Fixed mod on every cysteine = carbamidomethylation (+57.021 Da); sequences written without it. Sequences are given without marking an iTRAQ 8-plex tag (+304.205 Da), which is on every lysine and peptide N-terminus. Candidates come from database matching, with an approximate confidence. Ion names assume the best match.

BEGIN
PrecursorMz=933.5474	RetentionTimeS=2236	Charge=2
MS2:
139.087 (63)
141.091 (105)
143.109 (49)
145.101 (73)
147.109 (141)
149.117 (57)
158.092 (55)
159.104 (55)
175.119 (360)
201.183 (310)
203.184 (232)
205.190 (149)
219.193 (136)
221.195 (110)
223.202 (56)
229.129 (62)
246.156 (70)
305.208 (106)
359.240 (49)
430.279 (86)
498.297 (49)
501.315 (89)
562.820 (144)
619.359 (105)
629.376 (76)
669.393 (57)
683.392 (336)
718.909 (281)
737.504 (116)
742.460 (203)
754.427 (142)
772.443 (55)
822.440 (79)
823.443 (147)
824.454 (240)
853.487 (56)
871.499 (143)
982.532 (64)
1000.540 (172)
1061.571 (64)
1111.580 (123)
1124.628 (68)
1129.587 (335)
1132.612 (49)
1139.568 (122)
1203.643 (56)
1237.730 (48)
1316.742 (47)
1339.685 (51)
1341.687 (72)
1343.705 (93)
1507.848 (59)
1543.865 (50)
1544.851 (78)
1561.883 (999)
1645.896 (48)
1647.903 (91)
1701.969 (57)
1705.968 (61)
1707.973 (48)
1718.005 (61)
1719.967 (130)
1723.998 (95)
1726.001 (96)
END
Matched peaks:
175.119 y1
246.156 y2
359.240 y3
430.279 y4
501.315 y5
629.376 y6
742.460 y7
871.499 y8
1000.540 y9
1129.587 y10
737.504 b1
1124.628 b4
1237.730 b5
619.359 b5^2
683.392 b6^2
718.909 b7^2
1507.848 b8
754.427 b8^2
158.092 y1-17
229.129 y2-17
853.487 y8-18
982.532 y9-18
1111.580 y10-18
Likeliest peptide: KEEELQAALAR
Assignment confidence: 99%
PTMs: only the fixed ones
Molecular formula: C67[13C]14H140N22[15N]2O25
Theoretical neutral mass: 1865.0832 Da
Matched intensity: 39%
Cleavages seen: 10 of 10
Residues whose order the peaks leave open: none

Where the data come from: Sample: Capra hircus. Digest: trypsin. Recorded on Q Exactive HF.